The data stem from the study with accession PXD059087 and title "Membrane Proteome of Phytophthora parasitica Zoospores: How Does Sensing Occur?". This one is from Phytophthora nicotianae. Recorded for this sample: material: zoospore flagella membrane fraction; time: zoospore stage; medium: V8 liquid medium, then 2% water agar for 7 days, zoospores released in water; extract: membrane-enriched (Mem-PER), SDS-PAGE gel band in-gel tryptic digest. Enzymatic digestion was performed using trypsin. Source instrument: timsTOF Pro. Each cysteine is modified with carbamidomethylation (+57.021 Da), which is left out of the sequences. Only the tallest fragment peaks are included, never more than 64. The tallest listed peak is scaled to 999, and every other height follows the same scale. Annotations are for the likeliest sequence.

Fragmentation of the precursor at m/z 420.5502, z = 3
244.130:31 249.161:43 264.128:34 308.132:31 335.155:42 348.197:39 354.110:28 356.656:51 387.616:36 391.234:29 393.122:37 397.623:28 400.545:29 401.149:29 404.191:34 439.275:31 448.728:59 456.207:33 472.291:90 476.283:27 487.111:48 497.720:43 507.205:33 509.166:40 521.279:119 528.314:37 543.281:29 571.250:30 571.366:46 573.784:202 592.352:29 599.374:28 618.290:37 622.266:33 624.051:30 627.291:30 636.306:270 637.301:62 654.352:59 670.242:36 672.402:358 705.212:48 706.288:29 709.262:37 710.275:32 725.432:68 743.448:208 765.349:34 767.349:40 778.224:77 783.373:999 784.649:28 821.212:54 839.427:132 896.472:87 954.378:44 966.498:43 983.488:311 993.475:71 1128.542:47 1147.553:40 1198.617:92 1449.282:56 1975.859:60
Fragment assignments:
ion	m/z
y4	521.279
y5	636.306
y6	783.373
y7	896.472
y7++	448.728
y8	983.488
y9++	573.784
y5-H2O	618.290
y6-H2O	765.349
y9-H2O	1128.542
a2	249.161
int(DK)	244.130
int(SIF)	348.197
Peptide call: LYSIFDMDKK
Probability: 99%
Formula: C58H90N12O17S
Mass error: +1.6 ppm
Share of listed intensity explained: 46%
Bonds covered: 6 of 9
Observed mass: 1258.629 Da
Residues whose order the peaks leave open: M7-K10